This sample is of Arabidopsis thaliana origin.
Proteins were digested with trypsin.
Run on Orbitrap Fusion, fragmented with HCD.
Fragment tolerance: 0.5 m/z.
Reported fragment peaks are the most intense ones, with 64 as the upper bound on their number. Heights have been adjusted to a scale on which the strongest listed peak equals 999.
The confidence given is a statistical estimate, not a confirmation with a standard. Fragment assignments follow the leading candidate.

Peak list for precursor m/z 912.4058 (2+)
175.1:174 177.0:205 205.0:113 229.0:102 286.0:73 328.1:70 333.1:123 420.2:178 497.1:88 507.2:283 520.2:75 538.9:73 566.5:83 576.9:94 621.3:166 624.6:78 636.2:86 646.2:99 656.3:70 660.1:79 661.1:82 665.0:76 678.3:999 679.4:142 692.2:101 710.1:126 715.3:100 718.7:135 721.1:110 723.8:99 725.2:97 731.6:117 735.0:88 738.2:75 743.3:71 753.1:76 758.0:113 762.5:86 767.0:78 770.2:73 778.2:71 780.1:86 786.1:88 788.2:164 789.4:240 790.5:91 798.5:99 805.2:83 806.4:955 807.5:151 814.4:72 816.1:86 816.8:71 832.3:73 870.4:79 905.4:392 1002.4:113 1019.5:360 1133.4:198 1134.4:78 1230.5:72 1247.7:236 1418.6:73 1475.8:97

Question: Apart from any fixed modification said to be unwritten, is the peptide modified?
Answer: No.

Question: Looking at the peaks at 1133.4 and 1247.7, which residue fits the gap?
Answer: A residue mass of 114.0, that of asparagine (N), matches the observed gap of 114.3.

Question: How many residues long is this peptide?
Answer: Residue count: 19.

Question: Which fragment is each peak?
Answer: 175.1 is y1 | 177.0 is a2 | 205.0 is b2 | 333.1 is y3 | 420.2 is y4 | 507.2 is y5 | 621.3 is y6 | 678.3 is y7 | 679.4 is y7 13C | 710.1 is y14²⁺ | 738.2 is y15²⁺ | 758.0 is y16-H2O²⁺ | 767.0 is y16²⁺ | 788.2 is b9-NH3 | 789.4 is y8-NH3 | 790.5 is y8-NH3 13C | 805.2 is b9 | 806.4 is y8 | 807.5 is y8 13C | 905.4 is y9 | 1002.4 is y10-NH3 | 1019.5 is y10 | 1133.4 is y11 | 1134.4 is y11 13C | 1230.5 is y12-NH3 | 1247.7 is y12 | 1418.6 is y14 | 1475.8 is y15

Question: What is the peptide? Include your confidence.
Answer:
1) GFSGGGNNNNVQGNSSGTR [99%]

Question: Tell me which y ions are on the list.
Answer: y1, y3, y4, y5, y6, y7, y8, y9, y10, y11, y12, y14, y15 and y16.

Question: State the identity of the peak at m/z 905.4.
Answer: mz=905.4; ion=y9; description=the last 9 residues (VQGNSSGTR), charge 1+

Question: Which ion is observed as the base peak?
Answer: The peak at m/z 678.3 is assigned to y7, which represents the last 7 residues (GNSSGTR), charge 1+.